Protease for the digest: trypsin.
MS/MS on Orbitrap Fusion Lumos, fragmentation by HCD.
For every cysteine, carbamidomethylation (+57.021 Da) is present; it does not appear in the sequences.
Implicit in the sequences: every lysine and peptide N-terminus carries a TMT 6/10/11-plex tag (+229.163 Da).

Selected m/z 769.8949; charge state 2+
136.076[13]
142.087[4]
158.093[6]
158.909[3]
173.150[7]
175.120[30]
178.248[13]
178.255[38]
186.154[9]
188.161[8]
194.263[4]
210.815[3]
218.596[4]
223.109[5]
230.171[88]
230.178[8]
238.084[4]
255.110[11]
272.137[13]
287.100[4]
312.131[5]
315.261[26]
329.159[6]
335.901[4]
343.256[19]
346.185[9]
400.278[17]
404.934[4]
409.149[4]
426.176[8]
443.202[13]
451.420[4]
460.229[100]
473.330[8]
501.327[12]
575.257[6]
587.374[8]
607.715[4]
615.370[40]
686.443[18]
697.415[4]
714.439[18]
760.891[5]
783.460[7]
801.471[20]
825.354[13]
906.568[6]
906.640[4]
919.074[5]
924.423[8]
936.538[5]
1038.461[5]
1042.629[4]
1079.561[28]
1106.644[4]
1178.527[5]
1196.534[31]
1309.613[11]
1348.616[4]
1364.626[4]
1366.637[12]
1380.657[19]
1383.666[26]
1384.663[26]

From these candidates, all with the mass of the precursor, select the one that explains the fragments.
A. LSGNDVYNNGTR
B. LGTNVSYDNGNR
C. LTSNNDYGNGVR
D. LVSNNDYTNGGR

Choice B (LGTNVSYDNGNR). Looking at matched b and y ions, we get 3 for A, 15 for B, 3 for C and 3 for D.

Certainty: 0.99
Fragment assignments: y1 at 175.120, y3 at 346.185, y4 at 460.229, y5 at 575.257, y7 at 825.354, y8 at 924.423, y9 at 1038.461, y11 at 1196.534, b1 at 343.256, b2 at 400.278, b3 at 501.327, b4 at 615.370, b5 at 714.439, b6 at 801.471, b8 at 1079.561, y1-NH3 at 158.093, y2-NH3 at 272.137, y3-NH3 at 329.159, y4-NH3 at 443.202, y11-H2O at 1178.527, b5-NH3 at 697.415, b6-H2O at 783.460, a1 at 315.261, a3 at 473.330, a4 at 587.374, a5 at 686.443, precursor-H2O(2+) at 760.891, internal DNG at 287.100, imm Y at 136.076, whole tag at 230.171